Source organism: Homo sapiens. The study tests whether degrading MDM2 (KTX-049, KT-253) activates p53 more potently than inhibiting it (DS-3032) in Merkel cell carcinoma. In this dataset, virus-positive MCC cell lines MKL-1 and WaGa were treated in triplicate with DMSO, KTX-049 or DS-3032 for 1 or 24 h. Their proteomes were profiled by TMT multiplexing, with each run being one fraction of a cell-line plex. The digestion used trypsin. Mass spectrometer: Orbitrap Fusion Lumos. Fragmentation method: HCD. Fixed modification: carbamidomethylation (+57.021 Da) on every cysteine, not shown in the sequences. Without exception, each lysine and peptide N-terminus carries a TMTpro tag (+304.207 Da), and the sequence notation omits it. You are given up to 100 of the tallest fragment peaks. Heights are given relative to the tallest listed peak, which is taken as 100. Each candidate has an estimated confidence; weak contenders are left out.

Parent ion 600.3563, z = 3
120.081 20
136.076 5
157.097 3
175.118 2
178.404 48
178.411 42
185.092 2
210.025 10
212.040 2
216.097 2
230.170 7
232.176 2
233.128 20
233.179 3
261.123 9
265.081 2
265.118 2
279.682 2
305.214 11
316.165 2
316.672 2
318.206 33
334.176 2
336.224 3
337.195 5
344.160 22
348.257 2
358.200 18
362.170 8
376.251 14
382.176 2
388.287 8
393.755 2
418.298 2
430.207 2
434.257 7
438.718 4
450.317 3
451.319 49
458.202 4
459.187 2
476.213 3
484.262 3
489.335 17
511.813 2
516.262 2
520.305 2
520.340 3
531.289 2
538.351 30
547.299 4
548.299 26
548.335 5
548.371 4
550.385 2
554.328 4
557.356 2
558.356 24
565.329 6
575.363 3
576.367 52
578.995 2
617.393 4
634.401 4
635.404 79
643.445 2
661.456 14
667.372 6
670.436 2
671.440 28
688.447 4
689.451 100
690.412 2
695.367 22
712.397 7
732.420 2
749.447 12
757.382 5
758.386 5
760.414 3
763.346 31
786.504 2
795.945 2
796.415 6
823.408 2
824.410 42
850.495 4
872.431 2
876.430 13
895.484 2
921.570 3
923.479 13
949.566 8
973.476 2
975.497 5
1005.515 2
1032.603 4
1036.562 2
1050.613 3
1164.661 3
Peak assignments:
451.319: y1 +K
538.351: y2 +S
635.404: y3 +P
318.206: y3^2
749.447: y4 +N
850.495: y5 +T
376.251: b1 +A
489.335: b2 +I
576.367: b3 +S
689.451: b4 +L
786.504: b5 +P
949.566: b6 +Y
1050.613: b7 +T
1164.661: b8 +N
520.340: y2-H2O
617.393: y3-H2O
732.420: y4-NH3
547.299: y7-NH3^2
558.356: b3-H2O
671.440: b4-H2O
1032.603: b7-H2O
348.257: a1
548.371: a3
661.456: a4
921.570: a6
157.097: int PS-CO
185.092: int PS
216.097: int TN
233.128: int PY-CO
261.123: int PY
265.118: int YT
344.160: int PYT-H2O
362.170: int PYT
476.213: int PYTN
136.076: immonium Y
305.214: tag ion
Call: AISLPYTNPSK
Match probability: 0.99
Molecular formula: C70[13C]14H137N15[15N]4O23 | Monoisotopic mass: 1798.0486 Da | Mass error: -0.8 ppm | From protein: Tuberin (TSC2, P49815) | Position in protein: 870-880 | Protein's organism: Homo sapiens | Termini: one end was not made by the enzyme